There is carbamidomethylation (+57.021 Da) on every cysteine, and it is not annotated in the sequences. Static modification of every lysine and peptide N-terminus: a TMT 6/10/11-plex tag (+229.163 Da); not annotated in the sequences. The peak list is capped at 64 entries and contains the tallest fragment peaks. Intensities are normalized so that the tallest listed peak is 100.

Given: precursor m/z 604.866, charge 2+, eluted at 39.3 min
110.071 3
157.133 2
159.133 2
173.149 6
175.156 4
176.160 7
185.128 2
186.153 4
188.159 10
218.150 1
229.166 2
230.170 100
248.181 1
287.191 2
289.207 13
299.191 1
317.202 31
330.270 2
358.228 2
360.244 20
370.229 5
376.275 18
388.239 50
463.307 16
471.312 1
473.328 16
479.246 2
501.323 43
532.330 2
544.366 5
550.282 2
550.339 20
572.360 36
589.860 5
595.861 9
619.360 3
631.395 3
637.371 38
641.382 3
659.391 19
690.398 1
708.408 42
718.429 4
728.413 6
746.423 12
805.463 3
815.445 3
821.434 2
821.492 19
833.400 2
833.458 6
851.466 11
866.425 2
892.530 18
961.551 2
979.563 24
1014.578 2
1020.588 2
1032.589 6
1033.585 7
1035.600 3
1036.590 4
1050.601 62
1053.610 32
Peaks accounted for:
* 376.28 = y1
* 463.31 = y2
* 550.34 = y3
* 637.37 = y4
* 708.41 = y5
* 821.49 = y6
* 892.53 = y7
* 317.20 = b1
* 388.24 = b2
* 501.32 = b3
* 572.36 = b4
* 659.39 = b5
* 746.42 = b6
* 833.46 = b7
* 532.33 = y3-H2O
* 619.36 = y4-H2O
* 690.40 = y5-H2O
* 370.23 = b2-H2O
* 641.38 = b5-H2O
* 728.41 = b6-H2O
* 815.45 = b7-H2O
* 289.21 = a1
* 360.24 = a2
* 473.33 = a3
* 544.37 = a4
* 631.40 = a5
* 718.43 = a6
* 805.46 = a7
* 595.86 = precursor-H2O++
* 157.13 = AL-CO internal
* 185.13 = AL internal
* 230.17 = tag ion
Interpretation: SALASSSK, firm
Chemical formula: C46[13C]8H95N11[15N]2O17
Calculated mass: 1207.7178 Da
Bond coverage: 7 of 7
Neutral mass: 1207.717 Da
Order not fixed by the main ion series: none

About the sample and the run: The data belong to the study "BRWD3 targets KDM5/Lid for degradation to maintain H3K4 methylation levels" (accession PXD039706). The sample originates from Drosophila melanogaster. Digested with trypsin. Fragment spectra were generated by HCD and measured on Orbitrap Fusion.